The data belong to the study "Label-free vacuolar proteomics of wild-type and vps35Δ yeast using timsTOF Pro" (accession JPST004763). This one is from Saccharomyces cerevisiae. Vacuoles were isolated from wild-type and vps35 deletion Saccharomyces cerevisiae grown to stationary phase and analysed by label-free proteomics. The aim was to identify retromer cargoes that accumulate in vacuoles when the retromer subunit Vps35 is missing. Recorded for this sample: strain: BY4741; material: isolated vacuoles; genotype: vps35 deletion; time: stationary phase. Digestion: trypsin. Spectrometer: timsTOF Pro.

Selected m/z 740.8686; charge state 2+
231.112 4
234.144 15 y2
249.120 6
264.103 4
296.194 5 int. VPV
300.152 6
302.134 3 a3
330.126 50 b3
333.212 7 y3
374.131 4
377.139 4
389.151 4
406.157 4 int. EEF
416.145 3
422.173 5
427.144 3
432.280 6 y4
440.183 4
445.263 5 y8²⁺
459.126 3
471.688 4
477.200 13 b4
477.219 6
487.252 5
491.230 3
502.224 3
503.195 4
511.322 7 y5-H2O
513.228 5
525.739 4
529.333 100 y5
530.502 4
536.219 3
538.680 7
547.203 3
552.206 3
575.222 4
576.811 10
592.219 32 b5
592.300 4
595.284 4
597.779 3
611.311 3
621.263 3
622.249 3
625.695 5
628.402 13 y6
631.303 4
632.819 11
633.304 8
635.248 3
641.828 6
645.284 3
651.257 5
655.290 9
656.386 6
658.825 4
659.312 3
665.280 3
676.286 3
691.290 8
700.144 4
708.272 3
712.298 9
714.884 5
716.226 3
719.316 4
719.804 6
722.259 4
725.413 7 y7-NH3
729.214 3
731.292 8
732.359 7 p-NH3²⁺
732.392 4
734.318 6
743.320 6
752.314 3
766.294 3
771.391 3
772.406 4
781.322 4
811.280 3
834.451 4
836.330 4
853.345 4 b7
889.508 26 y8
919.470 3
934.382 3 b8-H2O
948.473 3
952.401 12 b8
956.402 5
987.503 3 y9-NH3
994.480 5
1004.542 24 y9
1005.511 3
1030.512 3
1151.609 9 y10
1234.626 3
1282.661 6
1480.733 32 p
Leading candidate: AEEFDFNVPVVSK
Est. probability: 99%
Modified residues: none
Elemental formula: C68H101N15O22
Mass error: -1.3 ppm
Cleavages seen: 8 of 12
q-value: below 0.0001
Protein: Nucleoporin NUP60 (NUP60, P39705)
Protein positions: 506-518
Organism: Saccharomyces cerevisiae
Precursor neutral mass: 1479.723 Da
Order not fixed by the main ion series: A1-E3, F6-N7, S12-K13